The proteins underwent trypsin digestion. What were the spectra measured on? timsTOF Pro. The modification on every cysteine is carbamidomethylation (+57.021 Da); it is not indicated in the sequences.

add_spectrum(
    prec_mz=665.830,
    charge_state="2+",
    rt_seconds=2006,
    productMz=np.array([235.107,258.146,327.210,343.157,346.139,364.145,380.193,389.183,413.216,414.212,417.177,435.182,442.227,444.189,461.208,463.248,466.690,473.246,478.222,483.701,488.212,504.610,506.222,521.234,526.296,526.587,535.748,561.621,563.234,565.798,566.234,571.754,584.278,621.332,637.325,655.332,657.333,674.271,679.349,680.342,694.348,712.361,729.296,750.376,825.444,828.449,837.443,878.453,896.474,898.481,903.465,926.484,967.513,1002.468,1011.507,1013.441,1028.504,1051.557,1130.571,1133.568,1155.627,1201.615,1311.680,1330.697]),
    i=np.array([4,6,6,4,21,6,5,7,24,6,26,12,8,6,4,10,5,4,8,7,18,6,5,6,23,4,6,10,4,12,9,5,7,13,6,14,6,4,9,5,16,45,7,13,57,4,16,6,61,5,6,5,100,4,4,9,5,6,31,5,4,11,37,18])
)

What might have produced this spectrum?
  EAYAALGELHEK (confidence 0.99)

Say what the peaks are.
int AY = 235.107; y2-H2O = 258.146; b3-H2O = 346.139; b3 = 364.145; int ELH = 380.193; y3 = 413.216; b4-H2O = 417.177; b4 = 435.182; b5-H2O = 488.212; b5 = 506.222; y4 = 526.296; y10 2+ = 565.798; y5-H2O = 637.325; y5 = 655.332; precursor-NH3 2+ = 657.333; y6-H2O = 694.348; y6 = 712.361; y7 = 825.444; y8-H2O = 878.453; y8 = 896.474; y9 = 967.513; y10 = 1130.571; y11 = 1201.615

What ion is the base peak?
Identity of m/z 967.513: y9 - the last 9 residues (AALGELHEK), charge 1+.

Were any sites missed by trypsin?
Zero missed sites.

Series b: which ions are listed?
b3, b4 and b5.